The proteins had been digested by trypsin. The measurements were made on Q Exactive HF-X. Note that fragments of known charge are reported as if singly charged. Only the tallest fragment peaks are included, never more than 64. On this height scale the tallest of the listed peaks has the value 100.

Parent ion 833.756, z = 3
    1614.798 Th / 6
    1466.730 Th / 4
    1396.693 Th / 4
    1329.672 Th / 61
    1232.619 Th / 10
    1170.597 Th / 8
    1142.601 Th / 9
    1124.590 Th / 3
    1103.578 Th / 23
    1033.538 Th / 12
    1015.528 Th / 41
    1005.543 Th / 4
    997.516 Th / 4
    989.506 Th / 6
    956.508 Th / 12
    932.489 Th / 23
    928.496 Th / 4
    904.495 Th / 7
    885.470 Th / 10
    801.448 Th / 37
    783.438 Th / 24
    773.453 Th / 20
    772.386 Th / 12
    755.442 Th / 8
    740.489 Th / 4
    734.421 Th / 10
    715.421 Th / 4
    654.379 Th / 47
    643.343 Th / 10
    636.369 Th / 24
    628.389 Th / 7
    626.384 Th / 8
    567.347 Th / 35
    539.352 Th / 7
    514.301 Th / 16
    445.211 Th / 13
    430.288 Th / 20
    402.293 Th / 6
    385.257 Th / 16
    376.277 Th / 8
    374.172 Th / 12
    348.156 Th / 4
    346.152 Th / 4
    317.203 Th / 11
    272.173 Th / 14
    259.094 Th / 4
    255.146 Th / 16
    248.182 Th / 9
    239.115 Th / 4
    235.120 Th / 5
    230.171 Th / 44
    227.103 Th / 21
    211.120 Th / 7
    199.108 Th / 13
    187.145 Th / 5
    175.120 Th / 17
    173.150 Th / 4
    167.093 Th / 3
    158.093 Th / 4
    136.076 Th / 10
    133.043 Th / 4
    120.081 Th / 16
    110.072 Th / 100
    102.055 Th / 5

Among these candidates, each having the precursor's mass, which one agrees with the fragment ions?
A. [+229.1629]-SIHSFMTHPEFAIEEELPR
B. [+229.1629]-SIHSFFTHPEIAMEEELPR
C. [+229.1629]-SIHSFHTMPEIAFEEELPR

A, that is, [+229.1629]-SIHSFMTHPEFAIEEELPR. b and y ions matched in the spectrum: 22 for A, 11 for B and 16 for C.

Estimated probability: 99%
Labelled peaks: imm. H at 110.072; y11 at 1329.672; b4 at 654.379; cleaved tag at 230.171; b7-18 at 1015.528; b5 at 801.448; b3 at 567.347; b5-18 at 783.438; b4-18 at 636.369; b6 at 932.489; y9 at 1103.578; internal PE at 227.103; a5 at 773.453; b2 at 430.288; y1 at 175.120; imm. F at 120.081; y3 at 385.257; y2-17 at 255.146; y4 at 514.301; y2 at 272.173; internal PEFA at 445.211; internal PE-28 at 199.108; y8 at 956.508; y6 at 772.386; b7 at 1033.538; internal PEF at 374.172; b1 at 317.203; y5 at 643.343; y10 at 1232.619; y7 at 885.470; a8 at 1142.601; a4 at 626.384; b8 at 1170.597; a3 at 539.352; internal TH-28 at 211.120; a6 at 904.495; a2 at 402.293; b12 at 1614.798; imm. E at 102.055; internal HP at 235.120; b10 at 1396.693; y1-17 at 158.093; y12 at 1466.730; internal EFA at 348.156; internal EE at 259.094; a7 at 1005.543; internal TH at 239.115